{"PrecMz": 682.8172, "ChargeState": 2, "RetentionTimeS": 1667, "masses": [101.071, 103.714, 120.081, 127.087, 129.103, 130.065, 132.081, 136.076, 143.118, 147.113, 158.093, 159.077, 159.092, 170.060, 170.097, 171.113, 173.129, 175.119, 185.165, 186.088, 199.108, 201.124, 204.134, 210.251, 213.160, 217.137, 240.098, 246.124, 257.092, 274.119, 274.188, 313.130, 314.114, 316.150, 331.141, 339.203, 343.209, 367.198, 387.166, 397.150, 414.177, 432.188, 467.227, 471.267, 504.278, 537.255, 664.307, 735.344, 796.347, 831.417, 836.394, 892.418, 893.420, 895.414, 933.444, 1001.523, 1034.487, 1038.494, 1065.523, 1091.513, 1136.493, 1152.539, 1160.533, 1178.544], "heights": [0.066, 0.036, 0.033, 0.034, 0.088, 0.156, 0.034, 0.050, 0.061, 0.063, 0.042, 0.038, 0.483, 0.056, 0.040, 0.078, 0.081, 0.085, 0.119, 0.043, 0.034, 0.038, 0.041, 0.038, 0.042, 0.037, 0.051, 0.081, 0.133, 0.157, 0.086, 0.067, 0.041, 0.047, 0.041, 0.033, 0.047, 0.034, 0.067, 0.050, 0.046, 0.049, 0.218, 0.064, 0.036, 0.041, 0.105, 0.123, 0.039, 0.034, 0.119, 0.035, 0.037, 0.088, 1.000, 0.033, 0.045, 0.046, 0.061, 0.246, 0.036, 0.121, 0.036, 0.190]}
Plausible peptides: {"WSGTPTAC[Carbamidomethyl]TEVR": "99%"}
PTMs: carbamidomethylation on C8 | Elemental formula: C57H89N17O20S | Bonds covered: 10 of 11 | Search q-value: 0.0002 | Observed mass: 1363.620 Da | Order not fixed by the main ion series: T9-E10
Peak annotations:
ion	m/z
y8	933.44
immonium W	159.09
y10	1091.51
y8(2+)	467.23
y11	1178.54
b2	274.12
y6	735.34
y7	836.39
y5	664.31
y2	274.19
y1	175.12
a2	246.12
int(TP-CO)	171.11
b3-H2O	313.13
b4	432.19
b4-H2O	414.18
y9	1034.49
y1-NH3	158.09
y10-H2O(2+)	537.26
b3	331.14
int(GT)	159.08
y11-H2O	1160.53
y4	504.28
int(TP)	199.11

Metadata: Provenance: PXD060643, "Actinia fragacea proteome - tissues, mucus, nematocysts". The sample originates from Actinia fragacea. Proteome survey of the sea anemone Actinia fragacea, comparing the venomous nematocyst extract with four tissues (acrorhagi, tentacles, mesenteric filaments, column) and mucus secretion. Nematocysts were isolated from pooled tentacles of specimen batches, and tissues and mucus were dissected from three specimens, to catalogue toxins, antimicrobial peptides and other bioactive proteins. Conditions of this sample: extract: SDT buffer protein extract, trypsin digest. The digest was prepared with trypsin. Instrument: Q Exactive HF (fragmentation by HCD).